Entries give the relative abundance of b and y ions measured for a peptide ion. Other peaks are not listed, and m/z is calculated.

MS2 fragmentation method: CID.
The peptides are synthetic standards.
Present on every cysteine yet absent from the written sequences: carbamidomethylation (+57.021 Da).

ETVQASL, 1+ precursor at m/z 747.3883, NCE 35
219.1339/0.01 <y(2)> | 330.1660/0.03 <b(3)> | 418.2296/0.33 <y(4)> | 458.2245/0.28 <b(4)> | 517.2980/0.16 <y(5)> | 529.2617/1.00 <b(5)> | 616.2937/0.83 <b(6)>

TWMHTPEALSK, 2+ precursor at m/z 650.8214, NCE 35
234.1448/0.09 <y(2)> | 288.1343/0.57 <b(2)> | 347.2289/0.07 <y(3)> | 418.2660/0.20 <y(4)> | 419.1747/0.11 <b(3)> | 441.7376/0.25 <y(8)++> | 477.7105/0.07 <b(8)++> | 507.2579/0.73 <y(9)++>
547.3086/0.02 <y(5)> | 556.2336/0.30 <b(4)> | 577.7686/0.07 <b(10)++> | 600.2975/0.16 <y(10)++> | 644.3614/0.68 <y(6)> | 657.2814/0.16 <b(5)> | 745.4091/0.84 <y(7)> | 882.4680/1.00 <y(8)>
883.3767/0.52 <b(7)> | 954.4138/0.09 <b(8)> | 1013.5084/0.66 <y(9)> | 1067.4979/0.23 <b(9)> | 1154.5299/0.18 <b(10)>

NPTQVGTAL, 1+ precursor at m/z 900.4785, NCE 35
441.2092/0.13 <b(4)> | 460.2766/0.03 <y(5)> | 540.2776/0.46 <b(5)> | 588.3351/0.13 <y(6)> | 597.2991/0.09 <b(6)> | 689.3828/0.09 <y(7)> | 698.3468/0.25 <b(7)> | 769.3839/1.00 <b(8)>
786.4356/0.23 <y(8)>

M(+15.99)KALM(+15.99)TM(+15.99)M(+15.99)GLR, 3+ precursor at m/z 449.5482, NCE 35
175.1190/0.04 <y(1)> | 246.6336/0.02 <y(4)++> | 276.1376/0.04 <b(2)> | 288.2030/0.02 <y(2)> | 304.1508/0.07 <b(5)++> | 320.1513/0.06 <y(5)++> | 345.2245/0.19 <y(3)> | 347.1747/0.04 <b(3)>
354.6746/0.04 <b(6)++> | 370.6751/0.17 <y(6)++> | 428.1923/1.00 <b(7)++> | 460.2588/0.09 <b(4)> | 492.2599/0.33 <y(4)> | 500.7349/0.06 <y(8)++> | 501.7100/0.06 <b(8)++> | 536.2534/0.09 <y(9)++>
586.7628/0.04 <b(10)++> | 600.3009/0.04 <y(10)++> | 607.2942/0.06 <b(5)> | 639.2953/0.07 <y(5)> | 708.3419/0.02 <b(6)> | 740.3430/0.09 <y(6)>